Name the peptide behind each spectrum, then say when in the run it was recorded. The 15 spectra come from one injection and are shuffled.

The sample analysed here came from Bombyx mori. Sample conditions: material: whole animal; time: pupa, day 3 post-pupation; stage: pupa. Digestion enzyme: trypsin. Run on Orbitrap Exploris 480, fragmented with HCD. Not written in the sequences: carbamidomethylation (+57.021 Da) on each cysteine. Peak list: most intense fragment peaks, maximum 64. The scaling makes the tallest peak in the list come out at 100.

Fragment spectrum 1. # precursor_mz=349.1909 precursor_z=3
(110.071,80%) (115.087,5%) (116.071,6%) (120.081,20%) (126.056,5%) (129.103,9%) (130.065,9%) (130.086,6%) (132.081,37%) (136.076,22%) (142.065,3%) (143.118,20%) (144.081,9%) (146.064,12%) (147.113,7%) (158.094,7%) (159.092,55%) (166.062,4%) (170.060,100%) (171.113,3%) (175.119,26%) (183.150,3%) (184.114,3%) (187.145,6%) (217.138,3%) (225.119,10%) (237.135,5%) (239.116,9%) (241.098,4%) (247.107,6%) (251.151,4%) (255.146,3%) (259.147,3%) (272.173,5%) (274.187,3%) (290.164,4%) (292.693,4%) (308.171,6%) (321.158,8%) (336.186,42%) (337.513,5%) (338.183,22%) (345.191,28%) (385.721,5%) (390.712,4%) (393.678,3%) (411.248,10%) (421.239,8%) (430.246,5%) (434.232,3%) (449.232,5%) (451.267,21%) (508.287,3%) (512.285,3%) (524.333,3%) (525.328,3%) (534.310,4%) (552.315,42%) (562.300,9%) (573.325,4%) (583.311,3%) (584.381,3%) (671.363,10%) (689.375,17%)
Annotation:
m/z 110.071: imm H
m/z 159.092: imm W
m/z 336.186: y(5)-18^2+
m/z 552.315: y(4)
m/z 345.191: y(5)^2+
m/z 175.119: y(1)
m/z 338.183: y(2)
m/z 136.076: imm Y
m/z 451.267: y(3)
m/z 143.118: int(AV-28)
m/z 689.375: y(5)
m/z 671.363: y(5)-18
m/z 239.116: int(HT)
m/z 421.239: y(7)-18^2+
m/z 321.158: y(2)-17
m/z 158.094: y(1)-17
m/z 308.171: int(AVH)
m/z 237.135: int(VH)
m/z 385.721: y(6)-18^2+
m/z 430.246: y(7)^2+
m/z 534.310: y(4)-18
m/z 171.113: int(AV)
Candidate peptides:
1) WAVHTLYR: 0.99
Retention time: 55.1 min

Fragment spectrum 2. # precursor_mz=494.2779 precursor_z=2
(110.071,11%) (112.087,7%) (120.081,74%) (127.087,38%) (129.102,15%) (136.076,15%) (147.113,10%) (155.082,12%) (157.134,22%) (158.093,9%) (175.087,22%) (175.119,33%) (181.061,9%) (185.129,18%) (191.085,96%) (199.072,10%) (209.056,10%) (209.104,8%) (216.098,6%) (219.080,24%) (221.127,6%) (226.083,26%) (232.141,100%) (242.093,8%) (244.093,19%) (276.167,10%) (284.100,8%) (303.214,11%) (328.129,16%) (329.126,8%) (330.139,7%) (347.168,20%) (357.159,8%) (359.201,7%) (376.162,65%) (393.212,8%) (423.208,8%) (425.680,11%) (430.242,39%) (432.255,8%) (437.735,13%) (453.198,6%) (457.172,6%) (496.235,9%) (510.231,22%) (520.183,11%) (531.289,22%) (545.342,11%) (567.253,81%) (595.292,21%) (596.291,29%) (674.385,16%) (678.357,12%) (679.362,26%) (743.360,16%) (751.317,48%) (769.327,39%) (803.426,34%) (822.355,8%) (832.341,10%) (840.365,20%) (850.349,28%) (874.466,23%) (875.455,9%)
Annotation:
m/z 803.426: y(6)
m/z 175.119: y(1)
m/z 874.466: y(7)
m/z 157.134: a(2)
m/z 185.129: b(2)
m/z 674.385: y(5)
m/z 437.735: y(7)^2+
m/z 545.342: y(4)
m/z 303.214: y(2)
m/z 158.093: y(1)-17
m/z 393.212: y(6)-18^2+
m/z 432.255: y(3)
m/z 112.087: imm R-17
Candidate peptides:
1) LAEELEKR: 0.99
Retention time: 32.3 min

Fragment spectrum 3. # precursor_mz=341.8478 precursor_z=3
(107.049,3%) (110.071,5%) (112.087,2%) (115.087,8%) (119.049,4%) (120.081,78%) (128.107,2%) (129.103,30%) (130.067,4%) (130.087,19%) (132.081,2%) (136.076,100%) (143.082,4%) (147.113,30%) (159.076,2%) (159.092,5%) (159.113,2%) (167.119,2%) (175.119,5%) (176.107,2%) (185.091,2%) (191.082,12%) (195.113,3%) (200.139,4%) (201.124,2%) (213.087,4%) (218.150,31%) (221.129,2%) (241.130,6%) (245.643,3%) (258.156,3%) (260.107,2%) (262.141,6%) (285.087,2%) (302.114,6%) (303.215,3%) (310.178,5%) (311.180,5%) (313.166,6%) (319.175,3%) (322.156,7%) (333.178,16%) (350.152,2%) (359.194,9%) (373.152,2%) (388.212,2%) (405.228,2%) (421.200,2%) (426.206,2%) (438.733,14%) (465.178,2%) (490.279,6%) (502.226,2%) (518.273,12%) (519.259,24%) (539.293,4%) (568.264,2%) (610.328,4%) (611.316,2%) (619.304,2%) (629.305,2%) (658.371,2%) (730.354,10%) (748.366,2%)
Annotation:
m/z 136.076: imm Y
m/z 120.081: imm F
m/z 129.103: y(1)-18
m/z 147.113: y(1)
m/z 130.087: y(1)-17
m/z 333.178: b(5)^2+
m/z 438.733: y(7)^2+
m/z 518.273: int(TRPY)
m/z 359.194: y(3)
m/z 262.141: y(2)
m/z 213.087: int(PD)
m/z 258.156: int(TR)
m/z 405.228: b(3)
m/z 112.087: imm R-17
m/z 185.091: int(PD-28)
m/z 388.212: y(6)^2+
m/z 619.304: y(5)
m/z 221.129: a(2)
Candidate peptides:
1) FTRPYPDK: 0.99
Retention time: 33.2 min

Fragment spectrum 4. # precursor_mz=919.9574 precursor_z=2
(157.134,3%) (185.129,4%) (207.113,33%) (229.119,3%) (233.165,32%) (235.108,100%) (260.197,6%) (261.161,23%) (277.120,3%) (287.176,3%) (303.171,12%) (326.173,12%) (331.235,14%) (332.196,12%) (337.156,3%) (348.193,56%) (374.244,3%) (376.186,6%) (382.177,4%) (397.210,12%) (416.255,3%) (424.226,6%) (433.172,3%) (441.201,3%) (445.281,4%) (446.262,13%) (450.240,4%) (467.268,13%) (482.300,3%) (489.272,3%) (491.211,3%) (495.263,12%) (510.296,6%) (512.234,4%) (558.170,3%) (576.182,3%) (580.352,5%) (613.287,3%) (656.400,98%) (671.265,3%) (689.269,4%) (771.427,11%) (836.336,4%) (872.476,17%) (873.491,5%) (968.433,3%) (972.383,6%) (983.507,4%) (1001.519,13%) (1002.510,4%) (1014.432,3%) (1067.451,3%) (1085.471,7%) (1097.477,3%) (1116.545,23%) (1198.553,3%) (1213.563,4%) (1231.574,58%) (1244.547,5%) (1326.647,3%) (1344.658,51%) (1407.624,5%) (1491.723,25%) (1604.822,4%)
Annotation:
m/z 235.108: b(2)
m/z 656.400: y(6)
m/z 1231.574: y(11)
m/z 348.193: b(3)
m/z 1344.658: y(12)
m/z 207.113: a(2)
m/z 233.165: int(LF-28)
m/z 1491.723: y(13)
m/z 261.161: int(LF)
m/z 1116.545: y(10)
m/z 872.476: y(8)
m/z 331.235: y(3)
m/z 1001.519: y(9)
m/z 446.262: y(4)
m/z 467.268: a(4)
m/z 495.263: b(4)
m/z 397.210: int(PLDA)
m/z 332.196: int(ALF)
m/z 326.173: int(DPL)
m/z 771.427: y(7)
m/z 510.296: int(PLDAL)
m/z 376.186: int(FLD)
m/z 260.197: y(2)
m/z 445.281: int(ALFL)
m/z 1604.822: y(14)
m/z 983.507: y(9)-18
m/z 185.129: int(AL)
m/z 1213.563: y(11)-18
m/z 489.272: int(LFLD)
m/z 374.244: int(LFL)
m/z 441.201: int(DPLD)
m/z 1326.647: y(12)-18
m/z 229.119: int(LD)
m/z 157.134: int(AL-28)
Candidate peptides:
1) YALFLDDETDPLDALK: 0.99
Retention time: 113.3 min

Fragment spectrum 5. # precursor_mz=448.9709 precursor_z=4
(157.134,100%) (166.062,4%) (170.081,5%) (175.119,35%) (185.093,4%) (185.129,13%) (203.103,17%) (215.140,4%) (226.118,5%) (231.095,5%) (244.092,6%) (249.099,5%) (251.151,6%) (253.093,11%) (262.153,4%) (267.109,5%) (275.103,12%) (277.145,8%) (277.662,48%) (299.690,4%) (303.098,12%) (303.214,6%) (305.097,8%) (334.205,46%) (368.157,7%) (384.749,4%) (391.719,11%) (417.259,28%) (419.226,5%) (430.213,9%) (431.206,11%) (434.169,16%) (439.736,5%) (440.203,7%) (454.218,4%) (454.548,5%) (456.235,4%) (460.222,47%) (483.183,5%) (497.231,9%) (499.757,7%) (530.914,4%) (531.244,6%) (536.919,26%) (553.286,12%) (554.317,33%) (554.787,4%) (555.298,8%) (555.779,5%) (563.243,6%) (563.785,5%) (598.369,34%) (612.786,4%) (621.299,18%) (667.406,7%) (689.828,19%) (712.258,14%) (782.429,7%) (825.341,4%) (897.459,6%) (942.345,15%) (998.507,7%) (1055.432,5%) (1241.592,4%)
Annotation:
m/z 157.134: a(2)
m/z 277.662: y(4)^2+
m/z 460.222: y(11)^3+
m/z 334.205: y(5)^2+
m/z 175.119: y(1)
m/z 554.317: y(4)
m/z 417.259: y(3)
m/z 536.919: y(13)^3+
m/z 689.828: y(11)^2+
m/z 621.299: y(10)^2+
m/z 185.129: b(2)
m/z 253.093: int(HD)
m/z 391.719: y(6)^2+
m/z 998.507: y(8)
m/z 667.406: y(5)
m/z 368.157: int(TEH)
m/z 499.757: y(8)^2+
m/z 782.429: y(6)
m/z 897.459: y(7)
m/z 303.214: y(2)
m/z 251.151: int(IH)
m/z 244.092: int(DQ)
m/z 563.785: y(9)^2+
m/z 267.109: int(EH)
m/z 249.099: int(EH-18)
m/z 483.183: int(TEHD)
m/z 1241.592: y(10)
m/z 612.786: y(10)-17^2+
m/z 215.140: int(IT)
Candidate peptides:
1) AITEHDQTDDIHNKR: 0.99
Retention time: 21.0 min

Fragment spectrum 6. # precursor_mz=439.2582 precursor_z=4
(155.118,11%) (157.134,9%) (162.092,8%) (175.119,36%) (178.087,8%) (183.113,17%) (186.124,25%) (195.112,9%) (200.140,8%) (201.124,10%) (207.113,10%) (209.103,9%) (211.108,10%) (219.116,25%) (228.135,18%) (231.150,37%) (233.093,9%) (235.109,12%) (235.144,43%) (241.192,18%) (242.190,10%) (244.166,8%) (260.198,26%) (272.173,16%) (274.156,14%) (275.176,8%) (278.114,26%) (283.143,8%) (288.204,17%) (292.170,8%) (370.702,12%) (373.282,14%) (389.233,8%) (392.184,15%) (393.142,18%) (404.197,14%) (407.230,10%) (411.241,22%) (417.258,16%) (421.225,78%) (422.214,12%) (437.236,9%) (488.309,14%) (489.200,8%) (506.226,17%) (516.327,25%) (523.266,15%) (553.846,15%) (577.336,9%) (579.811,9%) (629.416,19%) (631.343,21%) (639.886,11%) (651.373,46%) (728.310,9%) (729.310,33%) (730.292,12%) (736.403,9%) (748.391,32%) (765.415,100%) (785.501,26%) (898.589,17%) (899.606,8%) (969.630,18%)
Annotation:
m/z 235.144: a(2)
m/z 175.119: y(1)
m/z 785.501: y(7)
m/z 516.327: y(4)
m/z 629.416: y(5)
m/z 969.630: y(9)
m/z 898.589: y(8)
m/z 417.258: y(3)
m/z 553.846: y(10)^2+
m/z 639.886: y(12)^2+
Candidate peptides:
1) VYNVTAHALGVIVNKR: 0.99
Retention time: 70.3 min

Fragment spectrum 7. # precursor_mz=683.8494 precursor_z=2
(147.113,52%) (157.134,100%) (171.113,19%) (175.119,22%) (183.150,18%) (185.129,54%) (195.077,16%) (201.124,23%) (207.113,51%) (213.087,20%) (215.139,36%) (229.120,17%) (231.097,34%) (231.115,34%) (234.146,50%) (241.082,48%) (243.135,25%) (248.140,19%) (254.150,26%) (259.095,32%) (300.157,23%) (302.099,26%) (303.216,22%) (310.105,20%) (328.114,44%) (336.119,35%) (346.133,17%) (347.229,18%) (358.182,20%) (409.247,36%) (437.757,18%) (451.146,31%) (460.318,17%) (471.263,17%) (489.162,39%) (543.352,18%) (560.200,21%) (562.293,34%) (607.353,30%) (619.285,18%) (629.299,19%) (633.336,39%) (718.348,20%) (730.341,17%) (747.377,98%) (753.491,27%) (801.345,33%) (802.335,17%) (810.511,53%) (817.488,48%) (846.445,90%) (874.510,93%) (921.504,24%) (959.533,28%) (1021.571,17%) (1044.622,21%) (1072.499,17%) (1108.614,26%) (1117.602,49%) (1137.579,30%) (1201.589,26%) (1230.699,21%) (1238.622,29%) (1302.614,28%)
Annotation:
m/z 874.510: y(8)
m/z 810.511: y(8)-64
m/z 147.113: y(1)
m/z 234.146: y(2)
m/z 241.082: b(2)-18
m/z 817.488: y(7)
m/z 328.114: b(3)-18
m/z 409.247: y(7)^2+
m/z 231.097: a(2)
m/z 259.095: b(2)
m/z 607.353: y(5)
m/z 753.491: y(7)-64
m/z 1108.614: y(10)
m/z 358.182: int(PIM[Oxidation])
m/z 347.229: y(3)
m/z 437.757: y(8)^2+
m/z 543.352: y(5)-64
m/z 1021.571: y(9)
m/z 460.318: y(4)
m/z 471.263: int(PIM[Oxidation]I)
Candidate peptides:
1) EESFGPIM[Oxidation]IISK: 0.99
Retention time: 92.7 min

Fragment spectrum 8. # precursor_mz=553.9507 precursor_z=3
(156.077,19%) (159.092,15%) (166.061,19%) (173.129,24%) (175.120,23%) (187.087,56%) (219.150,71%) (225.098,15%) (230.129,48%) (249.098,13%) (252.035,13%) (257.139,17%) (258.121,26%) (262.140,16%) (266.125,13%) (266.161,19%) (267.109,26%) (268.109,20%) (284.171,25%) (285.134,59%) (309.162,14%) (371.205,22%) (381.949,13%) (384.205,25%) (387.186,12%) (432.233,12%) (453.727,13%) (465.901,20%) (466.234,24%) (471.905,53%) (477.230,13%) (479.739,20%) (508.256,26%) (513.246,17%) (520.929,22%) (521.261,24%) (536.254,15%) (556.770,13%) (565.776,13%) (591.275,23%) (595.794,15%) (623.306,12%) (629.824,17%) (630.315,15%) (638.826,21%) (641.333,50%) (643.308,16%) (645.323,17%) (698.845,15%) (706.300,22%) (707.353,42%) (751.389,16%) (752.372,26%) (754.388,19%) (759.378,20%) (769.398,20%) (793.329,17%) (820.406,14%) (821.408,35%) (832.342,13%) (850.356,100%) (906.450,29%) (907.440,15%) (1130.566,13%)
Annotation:
m/z 219.150: a(2)
m/z 471.905: y(12)^3+
m/z 641.333: y(6)
m/z 707.353: y(12)^2+
m/z 906.450: y(8)
m/z 752.372: y(7)-17
m/z 384.205: b(3)
m/z 284.171: y(2)
m/z 521.261: y(13)^3+ iso1
m/z 371.205: y(3)
m/z 520.929: y(13)^3+
m/z 638.826: y(11)^2+
m/z 769.398: y(7)
m/z 266.161: y(2)-18
m/z 754.388: b(6)
m/z 645.323: b(11)^2+
m/z 513.246: b(4)
m/z 629.824: y(11)-18^2+
m/z 751.389: y(7)-18
m/z 595.794: b(10)^2+
m/z 698.845: y(12)-17^2+
m/z 630.315: y(11)-17^2+
m/z 453.727: y(8)^2+
m/z 1130.566: y(10)-17
Candidate peptides:
1) VFHEQLHQGNVSHK: 0.99
Retention time: 26.0 min

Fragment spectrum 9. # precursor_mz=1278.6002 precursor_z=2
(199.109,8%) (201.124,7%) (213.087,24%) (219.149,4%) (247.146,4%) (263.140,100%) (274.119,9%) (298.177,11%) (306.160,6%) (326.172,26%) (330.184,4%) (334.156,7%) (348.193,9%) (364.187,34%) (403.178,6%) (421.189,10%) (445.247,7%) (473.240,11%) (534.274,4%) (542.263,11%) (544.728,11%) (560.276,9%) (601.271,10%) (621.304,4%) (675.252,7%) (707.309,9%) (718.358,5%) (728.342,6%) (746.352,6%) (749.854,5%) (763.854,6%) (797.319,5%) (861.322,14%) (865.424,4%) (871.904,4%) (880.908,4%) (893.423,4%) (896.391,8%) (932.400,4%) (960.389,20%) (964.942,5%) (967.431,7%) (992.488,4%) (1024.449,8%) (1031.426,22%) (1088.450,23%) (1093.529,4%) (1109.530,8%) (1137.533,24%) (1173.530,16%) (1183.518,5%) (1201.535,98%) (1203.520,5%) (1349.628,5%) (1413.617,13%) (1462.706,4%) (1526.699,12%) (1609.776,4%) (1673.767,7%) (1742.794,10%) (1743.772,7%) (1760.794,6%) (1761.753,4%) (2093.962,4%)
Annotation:
m/z 263.140: y(2)
m/z 1201.535: b(12)
m/z 364.187: y(3)
m/z 326.172: int(LPD)
m/z 1137.533: b(12)-64
m/z 213.087: int(PD)
m/z 1088.450: b(11)
m/z 1031.426: b(10)
m/z 960.389: b(9)
m/z 861.322: b(8)
m/z 1413.617: b(14)
m/z 1526.699: b(15)
m/z 298.177: int(VTP)
m/z 544.728: b(11)^2+
m/z 473.240: int(PDIF)
m/z 421.189: int(FSW)
m/z 1742.794: b(17)-18
m/z 601.271: b(12)^2+
m/z 707.309: b(14)^2+
m/z 348.193: int(IFS)
m/z 560.276: int(PDIFS)
m/z 274.119: int(SW)
m/z 1024.449: b(11)-64
m/z 199.109: int(TP)
m/z 896.391: b(9)-64
m/z 445.247: y(4)-18
m/z 201.124: int(VT)
m/z 1673.767: b(16)
m/z 967.431: b(10)-64
m/z 675.252: b(6)
m/z 334.156: int(WF)
m/z 763.854: b(15)^2+
m/z 403.178: int(FSW-18)
m/z 1760.794: b(17)
m/z 306.160: int(WF-28)
m/z 746.352: int(PDIFSW)
m/z 964.942: b(18)-18^2+
m/z 797.319: b(8)-64
m/z 1183.518: b(12)-18
m/z 247.146: int(FV)
m/z 932.400: a(9)
m/z 865.424: y(7)-18
m/z 1462.706: b(15)-64
m/z 1609.776: b(16)-64
m/z 2093.962: b(19)
m/z 534.274: int(IFSW)
m/z 871.904: b(17)-18^2+
m/z 880.908: b(17)^2+
m/z 330.184: int(IFS-18)
m/z 219.149: int(FV-28)
Candidate peptides:
1) M[Oxidation]AFGHDGEVAGLPDIFSWFVTPF: 0.99
Retention time: 114.8 min

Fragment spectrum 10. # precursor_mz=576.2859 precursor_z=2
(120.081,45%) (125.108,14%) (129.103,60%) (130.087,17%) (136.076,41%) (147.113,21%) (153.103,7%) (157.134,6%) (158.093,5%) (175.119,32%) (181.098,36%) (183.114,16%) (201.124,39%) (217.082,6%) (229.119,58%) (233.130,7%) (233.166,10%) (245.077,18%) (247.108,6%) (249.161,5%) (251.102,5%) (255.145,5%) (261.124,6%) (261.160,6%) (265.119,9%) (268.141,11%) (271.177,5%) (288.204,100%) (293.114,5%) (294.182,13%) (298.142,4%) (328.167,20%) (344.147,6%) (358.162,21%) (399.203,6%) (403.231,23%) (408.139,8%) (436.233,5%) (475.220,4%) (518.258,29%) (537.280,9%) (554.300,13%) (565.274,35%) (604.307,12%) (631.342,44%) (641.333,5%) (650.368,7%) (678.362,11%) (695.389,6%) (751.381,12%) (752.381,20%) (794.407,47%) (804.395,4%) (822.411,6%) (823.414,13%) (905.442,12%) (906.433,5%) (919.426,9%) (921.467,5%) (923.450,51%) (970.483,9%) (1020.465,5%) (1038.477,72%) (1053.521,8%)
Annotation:
m/z 288.204: y(2)
m/z 1038.477: y(8)
m/z 229.119: b(2)
m/z 923.450: y(7)
m/z 794.407: y(6)
m/z 631.342: y(5)
m/z 136.076: imm Y
m/z 201.124: a(2)
m/z 175.119: y(1)
m/z 518.258: y(4)
m/z 403.231: y(3)
m/z 358.162: b(3)
m/z 245.077: int(DE)
m/z 905.442: y(7)-18
m/z 265.119: int(EY-28)
m/z 408.139: int(DEY)
m/z 344.147: int(IDD)
m/z 217.082: int(DE-28)
m/z 293.114: int(EY)
m/z 271.177: y(2)-17
m/z 158.093: y(1)-17
m/z 1020.465: y(8)-18
Candidate peptides:
1) IDEYIDDLR: 0.99
Retention time: 70.7 min

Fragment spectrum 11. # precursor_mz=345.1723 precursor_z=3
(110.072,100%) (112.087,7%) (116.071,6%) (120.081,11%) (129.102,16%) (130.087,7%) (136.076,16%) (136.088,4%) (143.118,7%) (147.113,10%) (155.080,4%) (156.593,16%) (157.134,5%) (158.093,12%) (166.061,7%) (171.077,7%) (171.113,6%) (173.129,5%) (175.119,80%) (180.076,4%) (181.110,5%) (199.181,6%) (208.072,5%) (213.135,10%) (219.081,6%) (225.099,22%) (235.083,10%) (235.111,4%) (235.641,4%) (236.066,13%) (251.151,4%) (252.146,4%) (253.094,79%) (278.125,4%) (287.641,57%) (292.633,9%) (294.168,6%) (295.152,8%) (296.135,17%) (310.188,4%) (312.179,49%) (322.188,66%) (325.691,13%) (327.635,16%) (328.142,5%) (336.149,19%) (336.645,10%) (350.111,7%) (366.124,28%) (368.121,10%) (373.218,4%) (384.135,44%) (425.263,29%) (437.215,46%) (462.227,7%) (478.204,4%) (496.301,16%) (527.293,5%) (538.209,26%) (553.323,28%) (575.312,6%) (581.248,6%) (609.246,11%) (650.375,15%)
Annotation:
m/z 110.072: imm H
m/z 175.119: y(1)
m/z 253.094: b(2)
m/z 322.188: int(ALH)
m/z 312.179: y(2)
m/z 384.135: b(3)
m/z 425.263: y(3)
m/z 553.323: y(5)
m/z 366.124: b(3)-18
m/z 538.209: b(5)
m/z 225.099: a(2)
m/z 156.593: y(2)^2+
m/z 496.301: y(4)
m/z 650.375: y(6)
m/z 325.691: y(6)^2+
m/z 158.093: y(1)-17
m/z 609.246: b(6)
m/z 213.135: y(3)^2+
m/z 235.083: b(2)-18
m/z 295.152: y(2)-17
m/z 112.087: imm R-17
m/z 294.168: y(2)-18
m/z 581.248: a(6)
m/z 251.151: int(LH)
m/z 155.080: int(PG)
Candidate peptides:
1) HDMPGALHR: 0.99
Retention time: 28.7 min

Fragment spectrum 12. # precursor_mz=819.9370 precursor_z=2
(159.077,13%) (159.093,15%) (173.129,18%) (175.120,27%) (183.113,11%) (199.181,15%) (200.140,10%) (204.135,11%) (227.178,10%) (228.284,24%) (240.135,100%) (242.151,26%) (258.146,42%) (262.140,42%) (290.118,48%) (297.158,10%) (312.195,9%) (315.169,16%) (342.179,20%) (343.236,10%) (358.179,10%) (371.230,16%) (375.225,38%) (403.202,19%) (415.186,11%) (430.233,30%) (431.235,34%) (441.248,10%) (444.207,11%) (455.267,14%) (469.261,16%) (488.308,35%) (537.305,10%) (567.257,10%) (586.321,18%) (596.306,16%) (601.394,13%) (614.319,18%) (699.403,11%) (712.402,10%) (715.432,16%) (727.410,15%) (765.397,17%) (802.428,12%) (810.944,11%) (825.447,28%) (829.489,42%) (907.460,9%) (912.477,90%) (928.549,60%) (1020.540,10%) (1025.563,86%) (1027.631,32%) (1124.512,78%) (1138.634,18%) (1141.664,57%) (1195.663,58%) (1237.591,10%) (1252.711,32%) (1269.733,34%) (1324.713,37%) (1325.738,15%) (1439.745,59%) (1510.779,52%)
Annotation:
m/z 912.477: y(7)
m/z 1025.563: y(8)
m/z 1439.745: y(12)
m/z 1195.663: y(10)
m/z 1510.779: y(13)
m/z 1324.713: y(11)
m/z 825.447: y(6)
m/z 175.120: y(1)
m/z 614.319: b(6)
m/z 586.321: a(6)
m/z 596.306: b(6)-18
m/z 469.261: y(3)
m/z 315.169: b(3)
m/z 159.093: imm W
m/z 727.410: b(7)
m/z 415.186: int(DEGL)
m/z 699.403: a(7)
m/z 444.207: b(4)
m/z 810.944: precursor-18^2+
m/z 183.113: b(2)-17
m/z 297.158: b(3)-18
m/z 200.140: b(2)
Candidate peptides:
1) KADEGLISGWLFFR: 0.99
Probably co-isolated: GSIIQNVVNNLIIDK, 2+, precursor 820.48. Ions: b(3) 258.146, y(2) 262.140, b(4) 371.230, y(3) 375.225, y(4) 488.308, y(5) 601.394, b(7) 712.402, y(8) 928.549, y(10) 1141.664
Retention time: 111.7 min

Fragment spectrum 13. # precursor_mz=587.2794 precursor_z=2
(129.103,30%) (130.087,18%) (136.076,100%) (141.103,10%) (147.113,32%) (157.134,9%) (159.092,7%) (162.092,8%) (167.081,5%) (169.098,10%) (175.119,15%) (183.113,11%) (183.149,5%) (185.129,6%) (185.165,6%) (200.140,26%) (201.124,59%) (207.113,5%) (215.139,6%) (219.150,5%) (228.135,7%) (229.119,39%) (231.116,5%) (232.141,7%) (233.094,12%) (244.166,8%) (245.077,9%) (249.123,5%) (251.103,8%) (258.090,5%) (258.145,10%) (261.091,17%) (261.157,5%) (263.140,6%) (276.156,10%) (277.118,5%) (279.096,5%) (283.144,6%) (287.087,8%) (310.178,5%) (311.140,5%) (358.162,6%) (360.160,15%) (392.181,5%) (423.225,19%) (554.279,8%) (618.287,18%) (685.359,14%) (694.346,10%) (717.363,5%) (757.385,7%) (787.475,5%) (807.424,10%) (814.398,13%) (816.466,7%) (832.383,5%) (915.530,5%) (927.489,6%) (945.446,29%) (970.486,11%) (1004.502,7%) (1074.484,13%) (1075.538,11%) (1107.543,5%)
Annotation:
m/z 136.076: imm Y
m/z 201.124: a(2)
m/z 229.119: b(2)
m/z 147.113: y(1)
m/z 129.103: y(1)-18
m/z 945.446: y(7)
m/z 423.225: y(3)
m/z 130.087: y(1)-17
m/z 261.091: int(EM)
m/z 360.160: b(3)
m/z 685.359: y(5)
m/z 814.398: y(6)
m/z 1074.484: y(8)
m/z 233.094: int(EM-28)
m/z 276.156: y(2)
m/z 258.145: y(2)-18
m/z 263.140: int(VY)
m/z 283.144: int(YF-28)
m/z 311.140: int(YF)
m/z 277.118: int(FE)
m/z 249.123: int(FE-28)
m/z 392.181: int(EVY)
Candidate peptides:
1) VEMEVYFEK: 0.99
Retention time: 76.4 min

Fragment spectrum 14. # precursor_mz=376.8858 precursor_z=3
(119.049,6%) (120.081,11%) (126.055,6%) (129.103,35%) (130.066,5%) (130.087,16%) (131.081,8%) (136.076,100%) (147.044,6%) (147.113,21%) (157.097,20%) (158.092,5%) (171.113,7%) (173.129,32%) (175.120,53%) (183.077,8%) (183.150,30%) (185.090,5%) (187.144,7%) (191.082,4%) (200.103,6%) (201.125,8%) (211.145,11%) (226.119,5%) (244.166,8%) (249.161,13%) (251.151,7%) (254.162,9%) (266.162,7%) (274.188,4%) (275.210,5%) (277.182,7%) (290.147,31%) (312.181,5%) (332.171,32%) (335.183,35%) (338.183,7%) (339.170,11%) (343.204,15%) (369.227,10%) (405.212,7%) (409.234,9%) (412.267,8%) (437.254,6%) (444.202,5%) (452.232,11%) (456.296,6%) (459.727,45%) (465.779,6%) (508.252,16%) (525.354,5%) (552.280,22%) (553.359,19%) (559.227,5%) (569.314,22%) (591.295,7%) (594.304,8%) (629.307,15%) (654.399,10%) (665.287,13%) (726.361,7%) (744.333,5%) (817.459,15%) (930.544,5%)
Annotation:
m/z 136.076: imm Y
m/z 129.103: y(1)-18
m/z 147.113: y(1)
m/z 130.087: y(1)-17
m/z 343.204: y(8)^3+
m/z 817.459: y(6)
m/z 654.399: y(5)
m/z 409.234: y(6)^2+
m/z 412.267: y(3)
m/z 171.113: a(2)
m/z 465.779: y(7)^2+
m/z 525.354: y(4)
m/z 930.544: y(7)
m/z 275.210: y(2)
Candidate peptides:
1) TPLYELHKK: 0.99
Retention time: 34.7 min

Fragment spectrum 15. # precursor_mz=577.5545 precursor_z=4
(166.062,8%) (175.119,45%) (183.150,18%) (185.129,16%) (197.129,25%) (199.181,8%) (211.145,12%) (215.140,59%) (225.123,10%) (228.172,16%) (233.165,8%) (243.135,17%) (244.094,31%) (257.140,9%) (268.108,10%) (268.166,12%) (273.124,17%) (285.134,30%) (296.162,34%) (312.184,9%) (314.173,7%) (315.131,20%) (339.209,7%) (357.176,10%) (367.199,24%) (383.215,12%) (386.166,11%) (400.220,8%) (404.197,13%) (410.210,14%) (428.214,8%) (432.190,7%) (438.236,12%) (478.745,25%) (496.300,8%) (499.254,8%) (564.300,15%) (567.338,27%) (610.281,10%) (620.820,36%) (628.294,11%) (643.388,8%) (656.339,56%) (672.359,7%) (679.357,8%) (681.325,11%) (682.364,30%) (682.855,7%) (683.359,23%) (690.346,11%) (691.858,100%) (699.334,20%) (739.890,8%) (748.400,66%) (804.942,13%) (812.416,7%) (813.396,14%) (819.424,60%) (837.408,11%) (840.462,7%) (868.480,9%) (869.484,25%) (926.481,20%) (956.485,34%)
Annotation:
m/z 691.858: y(13)^2+
m/z 748.400: y(14)^2+
m/z 819.424: y(7)
m/z 215.140: a(2)
m/z 656.339: y(12)^2+
m/z 175.119: y(1)
m/z 620.820: y(11)^2+
m/z 296.162: b(3)-18
m/z 956.485: y(8)
m/z 244.094: int(AGD)
m/z 682.364: y(6)
m/z 567.338: y(5)
m/z 478.745: y(8)^2+
m/z 367.199: b(4)-18
m/z 699.334: b(8)
m/z 315.131: int(AAGD)
m/z 926.481: y(18)^2+
m/z 243.135: b(2)
m/z 185.129: int(LA)
m/z 804.942: y(15)^2+
m/z 383.215: y(3)
m/z 438.236: b(5)-18
m/z 681.325: b(8)-18
m/z 628.294: b(7)
m/z 225.123: b(2)-18
m/z 357.176: int(GDAL)
m/z 610.281: b(7)-18
m/z 739.890: y(14)-17^2+
m/z 496.300: y(4)
m/z 812.416: b(9)
m/z 840.462: y(16)^2+
m/z 682.855: y(13)-18^2+
m/z 314.173: b(3)
Candidate peptides:
1) ELAAAGDALLAAGNLHHDALAHR: 0.99
Retention time: 77.3 min